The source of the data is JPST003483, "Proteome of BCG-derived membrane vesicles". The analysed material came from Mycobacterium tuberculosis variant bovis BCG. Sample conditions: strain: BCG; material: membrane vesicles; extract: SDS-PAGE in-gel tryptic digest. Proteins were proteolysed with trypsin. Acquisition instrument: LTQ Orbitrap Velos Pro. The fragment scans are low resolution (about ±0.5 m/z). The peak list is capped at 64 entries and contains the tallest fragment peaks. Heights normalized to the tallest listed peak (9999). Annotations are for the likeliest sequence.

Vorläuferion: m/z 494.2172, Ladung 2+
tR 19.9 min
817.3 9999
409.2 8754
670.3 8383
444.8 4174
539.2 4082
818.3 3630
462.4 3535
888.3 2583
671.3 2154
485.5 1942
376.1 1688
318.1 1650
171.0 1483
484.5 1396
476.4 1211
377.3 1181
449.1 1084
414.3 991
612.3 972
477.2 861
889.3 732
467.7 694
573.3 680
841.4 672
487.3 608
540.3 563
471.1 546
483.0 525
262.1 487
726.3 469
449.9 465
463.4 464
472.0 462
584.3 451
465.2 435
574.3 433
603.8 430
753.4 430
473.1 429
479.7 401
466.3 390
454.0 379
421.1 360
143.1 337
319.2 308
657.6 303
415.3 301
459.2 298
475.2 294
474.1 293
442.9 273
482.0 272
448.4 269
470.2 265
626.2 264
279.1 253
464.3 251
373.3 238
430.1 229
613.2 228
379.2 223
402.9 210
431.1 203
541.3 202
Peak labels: y2 +DK (262.1); y3 +N (376.1); y4 +Y (539.2); y5 +M (670.3); y6 +M(+15.99) (817.3); y6^2 (409.2); y7 +A (888.3); y7^2 (444.8); b2 +VA (171.0); b3 +M(+15.99) (318.1); b4 +M (449.1); b5 +Y (612.3); b6 +N (726.3); b7 +D (841.4); a2 (143.1); a5 (584.3); prec-H2O^2 (485.5); y4 M+1 (540.3); b5 M+1 (613.2); y5 M+1 (671.3); y6 M+1 (818.3); y7 M+1 (889.3)
Top candidate: VAM(+15.99)MYNDK [almost certain]
Molecular formula: C41H66N10O14S2
Calculated mass: 986.4201 Da
Precursor mass error: -0.3 ppm
Intensity explained: 72%
Cleavages seen: 7 of 7
Species: Mycobacterium tuberculosis
Neutral mass: 986.420 Da
Order not fixed by the main ion series: none